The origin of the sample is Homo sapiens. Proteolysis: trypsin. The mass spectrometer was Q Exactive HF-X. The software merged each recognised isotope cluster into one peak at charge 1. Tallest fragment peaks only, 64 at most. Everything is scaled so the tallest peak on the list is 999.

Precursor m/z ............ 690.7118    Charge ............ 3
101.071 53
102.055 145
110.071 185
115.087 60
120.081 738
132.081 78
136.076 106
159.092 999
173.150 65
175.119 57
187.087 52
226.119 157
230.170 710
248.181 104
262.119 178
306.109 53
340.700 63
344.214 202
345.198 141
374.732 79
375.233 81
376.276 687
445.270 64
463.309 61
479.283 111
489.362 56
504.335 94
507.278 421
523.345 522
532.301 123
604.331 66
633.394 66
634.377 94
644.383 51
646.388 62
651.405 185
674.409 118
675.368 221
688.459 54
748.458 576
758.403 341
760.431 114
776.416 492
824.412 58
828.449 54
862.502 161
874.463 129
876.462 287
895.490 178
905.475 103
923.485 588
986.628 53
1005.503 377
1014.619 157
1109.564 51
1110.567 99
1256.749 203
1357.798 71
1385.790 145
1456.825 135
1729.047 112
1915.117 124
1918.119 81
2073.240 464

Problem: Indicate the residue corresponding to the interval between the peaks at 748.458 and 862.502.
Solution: Here the gap is 114.044, a match for asparagine (N) with its residue mass of 114.043.

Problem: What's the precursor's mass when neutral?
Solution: Using (m/z − 1.00728) × 3, the mass is 2069.114 Da.

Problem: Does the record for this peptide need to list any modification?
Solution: Yes. What should be reported: a TMT 6/10/11-plex tag on the N-terminus and a TMT 6/10/11-plex tag on K13.

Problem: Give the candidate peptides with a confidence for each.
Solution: (tmt)-NYPATFWVNPQFK(tmt) (confident)

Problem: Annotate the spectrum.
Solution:
m/z 159.092: imm W
m/z 120.081: imm F
m/z 230.170: whole tag
m/z 376.276: y1
m/z 923.485: b6
m/z 748.458: y4
m/z 523.345: y2
m/z 776.416: b5
m/z 507.278: b2
m/z 758.403: b5-H2O
m/z 675.368: b4
m/z 344.214: b1
m/z 651.405: y3
m/z 895.490: a6
m/z 862.502: y5
m/z 226.119: internal PQ
m/z 479.283: a2
m/z 136.076: imm Y
m/z 905.475: b6-H2O
m/z 634.377: y3-NH3
m/z 374.732: y4++
m/z 604.331: b3
m/z 633.394: y3-H2O
m/z 101.071: imm Q
m/z 1109.564: b7

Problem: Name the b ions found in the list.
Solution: b1, b2, b3, b4, b5, b6 and b7.

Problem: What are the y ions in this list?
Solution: y1, y2, y3, y4 and y5.

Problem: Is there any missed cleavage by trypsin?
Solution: There are none.

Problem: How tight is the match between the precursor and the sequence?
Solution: Compared with the calculated m/z (690.7120), the error amounts to -0.2 ppm.